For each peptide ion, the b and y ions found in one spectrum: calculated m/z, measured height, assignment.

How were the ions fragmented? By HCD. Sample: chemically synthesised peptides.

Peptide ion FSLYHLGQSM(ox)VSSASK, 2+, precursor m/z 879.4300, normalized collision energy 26
147.113,80 "y1" / 234.145,200 "y2" / 235.108,20 "b2" / 305.182,100 "y3" / 348.192,110 "b3" /
392.214,140 "y4" / 479.246,280 "y5" / 511.255,60 "b4" / 578.314,80 "y6" / 590.776,20 "b10^2" /
624.306,609 "y12^2" / 640.311,20 "b11^2" / 648.314,509 "b5" / 683.827,20 "b12^2" / 705.838,350 "y13^2" /
725.350,30 "y7" / 761.398,749 "b6" / 762.380,430 "y14^2" / 805.896,130 "y15^2" / 806.377,140 "b15^2" /
812.382,190 "y8" / 818.420,100 "b7" / 940.440,100 "y9" / 946.478,140 "b8" / 997.462,999 "y10" /
1033.510,20 "b9" / 1110.546,519 "y11" / 1180.546,50 "b10" / 1247.605,340 "y12" / 1279.614,130 "b11" /
1366.646,30 "b12" / 1410.668,30 "y13" / 1524.715,30 "b14"

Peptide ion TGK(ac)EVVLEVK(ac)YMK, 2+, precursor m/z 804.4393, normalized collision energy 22
147.113,200 "y1" / 278.153,120 "y2" / 329.182,519 "b3" / 441.217,330 "y3" / 458.225,549 "b4" /
557.293,649 "b5" / 611.322,330 "y4" / 656.361,529 "b6" / 725.405,160 "y11^2" / 769.445,170 "b7" /
839.433,529 "y6" / 952.517,799 "y7" / 1051.586,999 "y8" / 1150.654,440 "y9" / 1167.662,130 "b10" /
1279.697,420 "y10"

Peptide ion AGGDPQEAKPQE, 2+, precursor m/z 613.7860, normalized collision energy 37
129.066,280 "b2" / 148.060,250 "y1" / 186.087,330 "b3" / 301.114,380 "b4" / 373.172,999 "y3" /
463.733,679 "y8^2" / 501.267,220 "y4" / 572.304,300 "y5" / 701.346,340 "y6" / 829.405,140 "y7" /
926.458,410 "y8"

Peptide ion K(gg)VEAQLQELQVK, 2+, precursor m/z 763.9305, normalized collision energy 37
147.113,699 "y1" / 246.181,579 "y2" / 342.214,470 "b2" / 374.240,360 "y3" / 471.256,480 "b3" /
487.324,649 "y4" / 616.366,549 "y5" / 670.352,280 "b5" / 744.425,460 "y6" / 783.436,220 "b6" /
857.509,509 "y7" / 985.568,210 "y8" / 1040.537,260 "b8" / 1056.605,549 "y9" / 1185.647,999 "y10" /
1284.716,250 "y11"

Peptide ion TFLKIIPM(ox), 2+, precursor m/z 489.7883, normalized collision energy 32
166.053,170 "y1" / 249.123,180 "b2" / 263.106,999 "y2" / 362.207,70 "b3" / 376.190,70 "y3" /
407.265,20 "b7^2" / 490.302,40 "b4" / 603.386,200 "b5" / 617.369,50 "y5" / 716.471,130 "b6" /
730.453,130 "y6" / 877.522,10 "y7"

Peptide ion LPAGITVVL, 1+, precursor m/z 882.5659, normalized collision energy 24
211.144,10 "b2" / 339.203,150 "b4" / 431.286,10 "y4" / 452.287,290 "b5" / 553.334,210 "b6" /
601.392,20 "y6" / 652.403,919 "b7" / 672.429,20 "y7" / 751.471,999 "b8" / 769.482,70 "y8"

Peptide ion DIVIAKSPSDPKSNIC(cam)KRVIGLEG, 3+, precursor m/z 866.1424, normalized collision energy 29
229.118,340 "b2" / 328.187,489 "b3" / 441.271,159 "b4" / 512.308,106 "b5" / 673.366,53 "y12^2" /
726.888,21 "b14^2" / 727.435,106 "b7" / 785.940,999 "y14^2" / 935.496,361 "y17^2" / 979.012,404 "y18^2" /
1026.547,181 "b10" / 1031.567,96 "y9" / 1043.060,255 "y19^2" / 1078.578,266 "y20^2" / 1135.120,149 "y21^2" /
1144.651,32 "y10" / 1184.655,42 "y22^2"

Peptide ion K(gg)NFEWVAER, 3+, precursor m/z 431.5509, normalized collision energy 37
175.119,629 "y1" / 304.162,160 "y2" / 357.188,140 "b2" / 375.199,999 "y3" / 474.267,519 "y4" /
504.257,150 "b3" / 633.299,70 "b4" / 660.346,380 "y5" / 789.389,50 "y6" / 819.378,30 "b5"

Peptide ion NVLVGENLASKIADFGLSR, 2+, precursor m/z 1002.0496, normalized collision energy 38
175.119,110 "y1" / 214.119,979 "b2" / 262.151,50 "y2" / 327.203,659 "b3" / 375.235,20 "y3" /
426.271,50 "b4" / 432.257,100 "y4" / 483.293,30 "b5" / 579.325,999 "y5" / 582.822,20 "y11^2" /
612.335,20 "b6" / 639.364,20 "y12^2" / 694.352,120 "y6" / 765.389,240 "y7" / 789.418,50 "y15^2" /
838.952,40 "y16^2" / 839.462,60 "b8" / 878.473,280 "y8" / 895.494,30 "y17^2" / 1006.568,120 "y9" /
1093.600,320 "y10" / 1164.637,370 "y11" / 1277.721,90 "y12" / 1391.764,120 "y13" / 1520.807,40 "y14" /
1577.828,230 "y15" / 1676.897,80 "y16" / 1789.981,20 "y17"